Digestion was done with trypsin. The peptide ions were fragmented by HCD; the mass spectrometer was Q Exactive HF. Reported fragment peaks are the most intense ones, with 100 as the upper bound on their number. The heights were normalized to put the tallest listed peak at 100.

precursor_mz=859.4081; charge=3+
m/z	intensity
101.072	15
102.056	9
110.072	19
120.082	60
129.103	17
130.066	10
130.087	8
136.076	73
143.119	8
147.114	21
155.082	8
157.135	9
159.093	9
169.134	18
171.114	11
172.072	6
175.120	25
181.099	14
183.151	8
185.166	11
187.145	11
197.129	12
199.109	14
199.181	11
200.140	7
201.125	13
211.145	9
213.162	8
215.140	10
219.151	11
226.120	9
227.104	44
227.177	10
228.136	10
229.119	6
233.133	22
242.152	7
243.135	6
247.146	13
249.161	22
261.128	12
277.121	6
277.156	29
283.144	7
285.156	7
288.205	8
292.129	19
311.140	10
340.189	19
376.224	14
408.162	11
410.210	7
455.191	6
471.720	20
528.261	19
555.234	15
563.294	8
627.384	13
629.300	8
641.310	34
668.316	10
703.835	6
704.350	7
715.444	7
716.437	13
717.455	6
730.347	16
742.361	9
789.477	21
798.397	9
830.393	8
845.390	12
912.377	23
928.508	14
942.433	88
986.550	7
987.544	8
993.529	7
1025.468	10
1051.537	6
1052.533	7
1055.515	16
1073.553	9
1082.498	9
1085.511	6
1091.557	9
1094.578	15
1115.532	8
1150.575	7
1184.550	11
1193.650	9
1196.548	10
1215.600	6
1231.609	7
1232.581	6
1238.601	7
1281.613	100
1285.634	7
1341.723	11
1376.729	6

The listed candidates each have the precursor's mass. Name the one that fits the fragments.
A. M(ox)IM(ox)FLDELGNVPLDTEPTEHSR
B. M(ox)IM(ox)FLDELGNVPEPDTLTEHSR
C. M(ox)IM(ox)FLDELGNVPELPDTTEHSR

C = M(ox)IM(ox)FLDELGNVPELPDTTEHSR.

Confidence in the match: 99%
Identified fragments: 1281.613 [y11], 942.433 [y8], 120.082 [F immonium], 641.310 [y11 2+], 175.120 [y1], 912.377 [b7], 233.133 [a2], 471.720 [y8 2+], 110.072 [H immonium], 340.189 [int(PEL)], 528.261 [y4], 730.347 [y6], 1055.515 [y9], 555.234 [b4], 261.128 [b2], 197.129 [b2-CH4SO], 845.390 [y7], 408.162 [b3], 1184.550 [y10], 1025.468 [b8], 1196.548 [b10], 668.316 [b5], 1082.498 [b9], 102.056 [E immonium], 629.300 [y5], 1231.609 [b11-CH4SO], 285.156 [int(LGN)], 455.191 [int(TEHS)]